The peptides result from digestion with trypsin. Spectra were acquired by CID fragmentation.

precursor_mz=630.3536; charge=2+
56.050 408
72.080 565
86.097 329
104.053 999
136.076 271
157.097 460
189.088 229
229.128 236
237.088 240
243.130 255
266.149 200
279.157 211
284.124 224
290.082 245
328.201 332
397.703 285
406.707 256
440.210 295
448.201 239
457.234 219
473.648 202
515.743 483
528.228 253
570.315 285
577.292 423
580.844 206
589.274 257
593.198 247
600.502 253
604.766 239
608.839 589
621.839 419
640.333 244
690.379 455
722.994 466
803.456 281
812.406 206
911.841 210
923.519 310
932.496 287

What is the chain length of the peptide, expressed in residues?
11 residues in total.

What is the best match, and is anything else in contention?
VGK[Carbamyl]EILDTVSR 85%; something else 15%

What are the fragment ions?
577.292 -> y5 | 690.379 -> y6 | 803.456 -> y7 | 932.496 -> y8 | 157.097 -> b2 | 328.201 -> b3 | 457.234 -> b4 | 570.315 -> b5 | 440.210 -> b4-NH3 | 621.839 -> p-NH3++ | 72.080 -> Imm-V | 86.097 -> Imm-L/I

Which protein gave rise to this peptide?
Stress response protein (usp, I3R8Y2), residues 79 to 89.

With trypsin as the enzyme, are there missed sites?
None present.

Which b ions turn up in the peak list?
b2, b3, b4 and b5.